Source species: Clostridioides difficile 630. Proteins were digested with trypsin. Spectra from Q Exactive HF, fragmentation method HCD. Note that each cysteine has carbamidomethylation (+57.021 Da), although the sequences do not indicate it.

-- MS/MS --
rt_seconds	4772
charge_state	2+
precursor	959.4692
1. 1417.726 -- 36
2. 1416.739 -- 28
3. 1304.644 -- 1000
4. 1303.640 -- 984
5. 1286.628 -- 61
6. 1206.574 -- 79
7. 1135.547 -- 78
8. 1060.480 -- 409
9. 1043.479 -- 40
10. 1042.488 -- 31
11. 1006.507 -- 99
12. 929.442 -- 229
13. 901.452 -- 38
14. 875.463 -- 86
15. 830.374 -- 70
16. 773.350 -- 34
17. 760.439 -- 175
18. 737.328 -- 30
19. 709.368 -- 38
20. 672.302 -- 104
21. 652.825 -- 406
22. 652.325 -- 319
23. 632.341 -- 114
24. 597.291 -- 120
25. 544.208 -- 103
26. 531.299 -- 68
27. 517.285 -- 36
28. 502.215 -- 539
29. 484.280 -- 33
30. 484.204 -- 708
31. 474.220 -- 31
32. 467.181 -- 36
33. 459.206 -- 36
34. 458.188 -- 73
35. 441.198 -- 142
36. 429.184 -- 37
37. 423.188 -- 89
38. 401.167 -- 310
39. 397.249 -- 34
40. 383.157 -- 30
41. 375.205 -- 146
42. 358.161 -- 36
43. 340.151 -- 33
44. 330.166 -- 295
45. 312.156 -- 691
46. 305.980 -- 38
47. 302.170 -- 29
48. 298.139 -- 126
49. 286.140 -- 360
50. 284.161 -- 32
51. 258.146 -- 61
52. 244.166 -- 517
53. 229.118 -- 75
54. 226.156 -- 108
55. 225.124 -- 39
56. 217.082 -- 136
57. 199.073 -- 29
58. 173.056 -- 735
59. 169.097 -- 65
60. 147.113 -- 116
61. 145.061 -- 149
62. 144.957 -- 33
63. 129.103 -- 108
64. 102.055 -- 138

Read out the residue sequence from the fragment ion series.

Converting the precursor at m/z 959.4692 (2+) to neutral mass gives 1916.924 Da.

y ladder, read from the C-terminal end, beginning with water plus a proton (19.018):
y1 147.113: +128.095 = K
y2 244.166: +97.053 = P
y3 375.205: +131.039 = M
y? 531.299: +156.094 = tentatively R, or G + V, order unknown
y? 632.341: +101.042 = T
y? 760.439: +128.098 = K
y? 875.463: +115.024 = D
y? 1006.507: +131.044 = M
y? 1135.547: +129.040 = E
y? 1303.640: +168.093 = tentatively A + P, order unknown
Spacing between the final y ion and MH+: 614.29 = a gap (residues unknown)

b series, read from the N-terminus, beginning at a proton (1.007):
b? 173.056: +172.049 = tentatively D + G, order unknown
b? 286.140: +113.084 = L/I
b? 401.167: +115.027 = D
b? 502.215: +101.048 = T
b? 1043.479: +541.264 = a gap (residues unknown)

The complement of y 1303.640 lies 113.08 from b 502.215: L/I

These steps get as far as <172.049>LDTL<168.093>EMDKT<156.094>MPK, leaving the gaps open. Each L may be isoleucine.

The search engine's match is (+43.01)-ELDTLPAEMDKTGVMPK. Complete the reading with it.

- (+43.01)-E: calculated 172.048, observed 172.049
- PA: calculated 168.090, observed 168.093
- GV: calculated 156.090, observed 156.094
Whole peptide: calculated 1916.922 Da, measured 1916.924.

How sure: 0.90
Peak annotations:
m/z 147.113: y1
m/z 244.166: y2
m/z 375.205: y3
m/z 531.299: y5
m/z 632.341: y6
m/z 760.439: y7
m/z 875.463: y8
m/z 1006.507: y9
m/z 1135.547: y10
m/z 1303.640: y12
m/z 652.325: y12++
m/z 173.056: b1
m/z 286.140: b2
m/z 401.167: b3
m/z 502.215: b4
m/z 1043.479: b9
m/z 129.103: y1-H2O
m/z 226.156: y2-H2O
m/z 383.157: b3-H2O
m/z 484.204: b4-H2O
m/z 597.291: b5-H2O
m/z 145.061: a1
m/z 258.146: a2
m/z 474.220: a4
m/z 169.097: int. PA
m/z 199.073: int. DT-H2O
m/z 217.082: int. DT
m/z 229.118: int. LD
m/z 298.139: int. PAE
m/z 312.156: int. LDT-H2O
m/z 330.166: int. LDT
m/z 429.184: int. PAEM
m/z 544.208: int. PAEMD
m/z 672.302: int. PAEMDK
m/z 102.055: imm. E
m/z 652.825: y12++ M+1
m/z 1304.644: y12 M+1